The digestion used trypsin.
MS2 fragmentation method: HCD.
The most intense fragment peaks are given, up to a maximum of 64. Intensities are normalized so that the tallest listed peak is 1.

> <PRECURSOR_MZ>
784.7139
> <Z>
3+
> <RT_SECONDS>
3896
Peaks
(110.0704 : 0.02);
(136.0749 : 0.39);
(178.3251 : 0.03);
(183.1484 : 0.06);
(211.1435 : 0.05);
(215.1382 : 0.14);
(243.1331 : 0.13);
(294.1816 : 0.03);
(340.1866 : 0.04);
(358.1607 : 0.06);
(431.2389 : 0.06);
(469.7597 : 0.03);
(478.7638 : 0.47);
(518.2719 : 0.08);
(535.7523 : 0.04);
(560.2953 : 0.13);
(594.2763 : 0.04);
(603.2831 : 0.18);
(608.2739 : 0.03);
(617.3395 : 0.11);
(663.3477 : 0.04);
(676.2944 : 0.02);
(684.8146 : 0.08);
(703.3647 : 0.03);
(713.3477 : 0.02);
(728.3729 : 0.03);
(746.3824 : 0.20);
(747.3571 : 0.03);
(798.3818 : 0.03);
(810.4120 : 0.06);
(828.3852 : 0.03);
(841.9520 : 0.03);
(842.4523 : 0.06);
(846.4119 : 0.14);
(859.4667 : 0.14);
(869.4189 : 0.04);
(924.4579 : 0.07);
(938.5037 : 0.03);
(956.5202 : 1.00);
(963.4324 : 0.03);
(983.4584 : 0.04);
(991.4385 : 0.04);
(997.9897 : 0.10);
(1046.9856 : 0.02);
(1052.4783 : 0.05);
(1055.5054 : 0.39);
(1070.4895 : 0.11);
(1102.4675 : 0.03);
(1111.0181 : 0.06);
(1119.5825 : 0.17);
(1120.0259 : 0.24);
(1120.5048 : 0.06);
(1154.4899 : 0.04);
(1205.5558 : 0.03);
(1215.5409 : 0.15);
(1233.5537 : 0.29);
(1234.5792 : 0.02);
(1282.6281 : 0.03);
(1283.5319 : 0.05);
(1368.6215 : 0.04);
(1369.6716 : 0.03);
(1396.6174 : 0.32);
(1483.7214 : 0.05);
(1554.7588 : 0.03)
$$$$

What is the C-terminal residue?
Lysine, i.e. K.

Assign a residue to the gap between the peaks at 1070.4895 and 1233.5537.
Gap of 163.0642 observed, consistent with residue mass 163.0633 for tyrosine (Y).

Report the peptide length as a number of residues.
A total of 20 residues.

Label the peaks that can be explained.
110.07 -> imm H | 136.07 -> imm Y | 183.15 -> internal PL-CO | 211.14 -> internal PL | 215.14 -> a2 | 243.13 -> b2 | 294.18 -> y2 | 340.19 -> internal PLE | 358.16 -> b3 | 431.24 -> y3 | 469.76 -> y8-H2O^2 | 478.76 -> y8^2 | 518.27 -> y4 | 535.75 -> b10^2 | 560.30 -> y9^2 | 608.27 -> b11-H2O^2 | 617.34 -> y5 | 663.35 -> internal PLEVSH | 728.37 -> y6-H2O | 746.38 -> y6 | 798.38 -> b7 | 846.41 -> y14^2 | 859.47 -> y7 | 869.42 -> b8 | 924.46 -> y16^2 | 938.50 -> y8-H2O | 956.52 -> y8 | 983.46 -> b9 | 997.99 -> y17^2 | 1046.99 -> y18-NH3^2 | 1052.48 -> b10-H2O | 1055.51 -> y18^2 | 1070.49 -> b10 | 1111.02 -> y19-H2O^2 | 1119.58 -> y9 | 1120.03 -> y19^2 | 1205.56 -> a11 | 1215.54 -> b11-H2O | 1233.55 -> b11 | 1368.62 -> a12 | 1369.67 -> y11 | 1396.62 -> b12 | 1483.72 -> y12 | 1554.76 -> y13

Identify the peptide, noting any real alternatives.
IEDFGVHANSYYPLEVSHFK (99%)

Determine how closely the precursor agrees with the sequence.
The computed m/z is 784.7147; the error is therefore -1.0 ppm.

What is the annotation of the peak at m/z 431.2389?
Assignment for m/z 431.2389: y3, i.e. the last 3 residues (HFK), charge 1+.